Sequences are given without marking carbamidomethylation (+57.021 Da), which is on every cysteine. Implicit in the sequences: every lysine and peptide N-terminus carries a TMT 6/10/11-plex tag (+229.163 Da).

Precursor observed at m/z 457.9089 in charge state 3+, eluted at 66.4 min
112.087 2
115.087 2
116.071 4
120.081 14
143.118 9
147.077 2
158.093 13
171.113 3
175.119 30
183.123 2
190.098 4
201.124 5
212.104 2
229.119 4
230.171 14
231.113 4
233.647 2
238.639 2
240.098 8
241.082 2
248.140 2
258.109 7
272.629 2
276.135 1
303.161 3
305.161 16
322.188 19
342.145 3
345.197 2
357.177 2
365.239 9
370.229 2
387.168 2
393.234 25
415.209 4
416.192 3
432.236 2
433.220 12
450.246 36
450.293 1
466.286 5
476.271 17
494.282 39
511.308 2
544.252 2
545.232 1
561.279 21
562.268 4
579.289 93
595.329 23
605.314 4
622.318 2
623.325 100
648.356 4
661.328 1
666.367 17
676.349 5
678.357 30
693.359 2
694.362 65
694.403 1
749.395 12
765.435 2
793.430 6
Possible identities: {"YTEAVEQFR": "almost certain"}
Mods: only the fixed ones
Molecular formula: C59[13C]4H95N14[15N]O19
Theoretical neutral mass: 1370.7033 Da
Precursor mass error: +1.1 ppm
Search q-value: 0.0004
Organism: Synechococcus elongatus
Neutral mass: 1370.705 Da
Stretches of unproven order: none
Ions assigned:
112.087 Imm-R-NH3
120.081 Imm-F
143.118 int. AV-CO
158.093 y1-NH3+
171.113 int. AV
175.119 y1+
201.124 int. VE-CO
229.119 int. VE
230.171 intact tag
240.098 int. EQ-H2O
248.140 int. QF-CO
258.109 int. EQ
276.135 int. QF
305.161 y2-NH3+
322.188 y2+
357.177 int. VEQ
365.239 a1+
393.234 b1+
432.236 y3-H2O+
433.220 y3-NH3+
450.246 y3+
466.286 a2+
476.271 b2-H2O+
494.282 b2+
561.279 y4-H2O+
562.268 y4-NH3+
579.289 y4+
595.329 a3+
605.314 b3-H2O+
623.325 b3+
661.328 y5-NH3+
666.367 a4+
676.349 b4-H2O+
678.357 y5+
694.362 b4+
749.395 y6+
765.435 a5+
793.430 b5+

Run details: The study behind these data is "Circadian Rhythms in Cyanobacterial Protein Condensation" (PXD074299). Taxonomy: Synechococcus elongatus PCC 7942 = FACHB-805. Sample conditions: strain: PCC 7942; time: dawn; extract: soluble supernatant fraction. Proteins were cut into peptides with trypsin. Fragmentation was carried out by HCD, with Orbitrap Fusion Lumos as the instrument.